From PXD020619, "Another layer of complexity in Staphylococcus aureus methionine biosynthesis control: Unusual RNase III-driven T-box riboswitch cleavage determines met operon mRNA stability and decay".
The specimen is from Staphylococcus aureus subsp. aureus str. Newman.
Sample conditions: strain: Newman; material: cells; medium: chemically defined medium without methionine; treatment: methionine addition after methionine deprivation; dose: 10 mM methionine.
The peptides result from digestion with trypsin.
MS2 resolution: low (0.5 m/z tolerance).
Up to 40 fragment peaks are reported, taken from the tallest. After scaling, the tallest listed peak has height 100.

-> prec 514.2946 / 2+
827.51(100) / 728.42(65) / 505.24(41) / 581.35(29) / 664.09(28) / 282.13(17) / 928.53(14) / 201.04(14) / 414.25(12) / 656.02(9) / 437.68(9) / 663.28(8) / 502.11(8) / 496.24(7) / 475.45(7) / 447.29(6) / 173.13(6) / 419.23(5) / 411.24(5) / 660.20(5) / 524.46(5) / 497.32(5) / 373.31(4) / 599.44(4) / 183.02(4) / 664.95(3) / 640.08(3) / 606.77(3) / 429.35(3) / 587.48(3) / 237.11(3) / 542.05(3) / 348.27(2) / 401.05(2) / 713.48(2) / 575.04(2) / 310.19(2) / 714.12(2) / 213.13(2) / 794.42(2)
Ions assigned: 310.19: y2 +YK, 411.24: y3 +T, 524.46: y4 +L, 581.35: y5 +G, 728.42: y6 +F, 827.51: y7 +V, 414.25: y7²⁺, 928.53: y8 +T, 201.04: b2 +VT, 447.29: b4 +VF, 282.13: b3-H2O, 429.35: b4-H2O, 599.44: b6-H2O, 173.13: a2, 505.24: prec-H2O²⁺
Best match: VTVFGLTYK
Match confidence: 99%
Chemical formula: C50H78N10O13; Mass error: -0.3 ppm; Intensity explained: 71%; Taxon: Staphylococcus aureus